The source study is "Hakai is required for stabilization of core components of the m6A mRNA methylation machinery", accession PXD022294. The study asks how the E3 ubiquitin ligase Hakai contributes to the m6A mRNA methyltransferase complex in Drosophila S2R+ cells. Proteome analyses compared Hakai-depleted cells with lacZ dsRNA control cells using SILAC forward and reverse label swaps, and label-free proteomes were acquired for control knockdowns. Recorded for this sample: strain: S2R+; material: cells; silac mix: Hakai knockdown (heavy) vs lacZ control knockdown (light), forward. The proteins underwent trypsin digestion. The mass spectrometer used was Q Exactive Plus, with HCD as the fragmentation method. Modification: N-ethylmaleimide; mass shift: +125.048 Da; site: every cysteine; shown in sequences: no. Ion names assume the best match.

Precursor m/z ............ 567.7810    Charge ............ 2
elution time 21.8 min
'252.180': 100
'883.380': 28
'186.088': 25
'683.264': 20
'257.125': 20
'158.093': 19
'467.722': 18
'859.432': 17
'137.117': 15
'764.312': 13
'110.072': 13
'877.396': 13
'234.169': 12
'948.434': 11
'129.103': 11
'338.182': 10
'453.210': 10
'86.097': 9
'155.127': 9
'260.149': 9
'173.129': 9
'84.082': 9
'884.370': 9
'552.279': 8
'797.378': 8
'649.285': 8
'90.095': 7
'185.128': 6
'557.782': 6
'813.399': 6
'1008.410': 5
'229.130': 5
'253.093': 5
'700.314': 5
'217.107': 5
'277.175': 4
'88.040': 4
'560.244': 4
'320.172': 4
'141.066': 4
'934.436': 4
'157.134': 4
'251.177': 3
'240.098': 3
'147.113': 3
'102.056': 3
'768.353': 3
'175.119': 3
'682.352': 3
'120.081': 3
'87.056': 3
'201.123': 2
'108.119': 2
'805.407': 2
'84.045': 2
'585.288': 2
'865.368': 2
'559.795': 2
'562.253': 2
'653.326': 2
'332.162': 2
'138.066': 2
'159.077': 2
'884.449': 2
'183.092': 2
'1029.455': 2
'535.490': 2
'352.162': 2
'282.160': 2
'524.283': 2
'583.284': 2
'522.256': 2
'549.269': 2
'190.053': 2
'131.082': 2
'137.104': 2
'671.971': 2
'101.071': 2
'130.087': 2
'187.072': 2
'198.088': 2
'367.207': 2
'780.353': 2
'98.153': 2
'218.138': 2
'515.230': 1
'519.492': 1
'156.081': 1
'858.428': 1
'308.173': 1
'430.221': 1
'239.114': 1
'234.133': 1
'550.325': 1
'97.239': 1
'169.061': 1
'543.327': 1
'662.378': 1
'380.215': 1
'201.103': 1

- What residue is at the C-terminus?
  Lysine, i.e. K.

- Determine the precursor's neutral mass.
  Take the m/z, subtract 1.00728, multiply what remains by 2, and you get 1133.547 Da.

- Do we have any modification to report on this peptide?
  Yes, the peptide has a heavy SILAC label on K10.

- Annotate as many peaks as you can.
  [(86.097, "imm(L/I)"), (88.040, "imm(D)"), (110.072, "imm(H)"), (137.117, "y1-18"), (155.127, "y1"), (173.129, "a2"), (201.123, "b2"), (234.169, "y2-18"), (252.180, "y2"), (253.093, "internal HD"), (320.172, "b3-18"), (338.182, "b3"), (352.162, "internal HDV"), (367.207, "y3"), (453.210, "b4"), (467.722, "y8^2"), (524.283, "a5"), (552.279, "b5"), (583.284, "y5"), (653.326, "b6"), (682.352, "y6"), (768.353, "b7"), (780.353, "y7-17"), (797.378, "y7"), (865.368, "b8-18"), (883.380, "b8"), (934.436, "y8")]

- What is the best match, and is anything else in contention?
  SLHDVTDDPK[Label:13C(6)15N(2)] (almost certain)

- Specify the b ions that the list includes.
  b2, b3, b4, b5, b6, b7 and b8.

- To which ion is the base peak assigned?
  You are looking at y2 at m/z 252.180, which corresponds to the last 2 residues (PK), charge 1+.

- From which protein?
  Spliceosome-associated protein CWC27 homolog (Dmel\CG10907, Q9VTN7), residues 228 to 237.

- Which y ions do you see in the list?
  y1, y2, y3, y5, y6, y7 and y8.